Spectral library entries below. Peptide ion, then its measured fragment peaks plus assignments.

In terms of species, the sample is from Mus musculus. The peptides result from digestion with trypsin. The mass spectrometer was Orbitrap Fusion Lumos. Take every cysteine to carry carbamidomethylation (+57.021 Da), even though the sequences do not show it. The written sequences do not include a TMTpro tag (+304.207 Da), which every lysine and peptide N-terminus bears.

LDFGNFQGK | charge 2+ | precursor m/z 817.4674
110.072	12	?
120.081	19	imm. F
173.151	22	?
175.122	8	?
230.171	100	?
233.182	18	?
235.119	6	?
279.181	7	?
305.216	78	intact tag
319.145	7	?
362.237	27	?
388.292	19	?
390.304	35	a1
418.301	52	b1
447.329	15	?
451.323	75	y1
475.321	28	?
476.330	13	?
508.343	62	y2
533.329	87	b2
546.360	23	?
560.291	8	?
566.355	11	?
619.385	16	y3-NH3
636.399	27	y3
647.410	24	?
649.404	6	?
652.407	15	a3
679.439	12	?
680.407	22	b3
720.440	6	?
737.419	19	b4
776.471	10	?
783.475	25	y4
794.478	9	?
808.960	8	precursor-NH3++
823.472	13	a5
839.481	11	?
840.478	11	?
851.461	49	b5
897.528	8	y5
954.531	26	y6
970.544	22	a6
986.529	7	?
987.545	9	?
998.536	22	b6
1015.591	11	?
1088.586	11	?
1098.598	8	a7
1101.618	23	y7
1126.614	16	b7
1183.629	28	b8
1201.625	11	?
1216.653	12	y8
1249.660	7	?
1311.713	7	?
1323.706	10	?
1329.736	9	?
1404.797	13	?
1460.811	13	?
1461.815	14	?
1472.784	21	?
1477.812	59	?
1478.815	74	?
Conf.: near certain

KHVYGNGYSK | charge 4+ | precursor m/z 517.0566
110.072	100	imm. H
119.050	2	?
136.076	37	imm. Y
166.062	2	?
183.114	3	?
185.093	2	?
193.099	3	?
213.089	2	?
230.171	11	?
233.182	2	?
237.137	2	internal-HV
282.866	9	?
292.197	5	b2+++
305.216	4	intact tag
320.173	10	?
323.226	16	?
348.168	14	?
355.268	3	?
369.263	12	b1++
388.290	2	?
392.251	2	?
423.796	8	?
437.293	3	?
437.793	38	b2++
451.322	15	y1
466.747	2	?
473.328	5	?
487.328	9	b3++
502.327	2	?
538.353	20	y2
562.351	2	?
568.861	2	b4++
573.352	6	?
582.401	2	?
589.372	2	?
597.372	2	b5++
619.375	2	?
675.430	2	?
675.923	3	?
683.393	3	?
698.412	2	?
701.418	3	y3
718.455	2	?
719.458	3	?
720.451	2	?
758.445	4	y4
778.955	3	?
780.970	2	?
781.465	6	?
781.964	8	?
782.466	9	?
835.433	3	?
877.515	3	?
878.516	3	?
879.503	3	?
930.475	2	?
1196.707	2	?
1239.694	2	?
1240.709	2	?
1241.695	2	?
1395.772	2	?
1405.808	3	?
1406.805	3	?
1408.807	4	?
Conf.: near certain